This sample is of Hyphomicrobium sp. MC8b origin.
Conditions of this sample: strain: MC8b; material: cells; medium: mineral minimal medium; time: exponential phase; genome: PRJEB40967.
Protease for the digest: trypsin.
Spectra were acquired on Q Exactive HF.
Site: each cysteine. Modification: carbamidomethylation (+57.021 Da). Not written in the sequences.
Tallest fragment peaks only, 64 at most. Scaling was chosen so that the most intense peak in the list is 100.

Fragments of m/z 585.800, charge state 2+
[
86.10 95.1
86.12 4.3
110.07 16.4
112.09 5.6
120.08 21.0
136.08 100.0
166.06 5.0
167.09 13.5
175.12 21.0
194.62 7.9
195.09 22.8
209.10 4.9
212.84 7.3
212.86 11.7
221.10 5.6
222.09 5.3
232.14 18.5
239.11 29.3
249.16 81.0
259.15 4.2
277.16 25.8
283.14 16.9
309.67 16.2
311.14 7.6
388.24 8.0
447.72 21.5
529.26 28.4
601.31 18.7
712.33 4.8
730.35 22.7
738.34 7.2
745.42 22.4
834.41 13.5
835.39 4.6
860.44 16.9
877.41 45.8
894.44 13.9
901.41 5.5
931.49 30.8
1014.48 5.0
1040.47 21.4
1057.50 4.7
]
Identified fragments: 175.12 (y1 +R) | 232.14 (y2 +G) | 388.24 (y3 +R) | 259.15 (y4^2+ +E) | 309.67 (y5^2+ +T) | 894.44 (y7 +FE) | 447.72 (y7^2+) | 1057.50 (y8 +Y) | 529.26 (y8^2+) | 277.16 (b2 +IY) | 601.31 (y5-NH3) | 730.35 (y6-NH3) | 877.41 (y7-NH3) | 1040.47 (y8-NH3) | 249.16 (a2) | 283.14 (internal YF-CO) | 311.14 (internal YF) | 86.10 (L/I immonium) | 112.09 (R-NH3 immonium) | 120.08 (F immonium) | 136.08 (Y immonium)
Putative IDs:
1. IYFETERGR	0.99
Formula: C52H79N15O16
Theoretical neutral mass: 1169.5829 Da
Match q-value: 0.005
From protein: Cold-shock DNA-binding protein family (SAMN04488557_2673, A0A1I7NPY7)
Residues: 48-56
Neutral mass: 1169.585 Da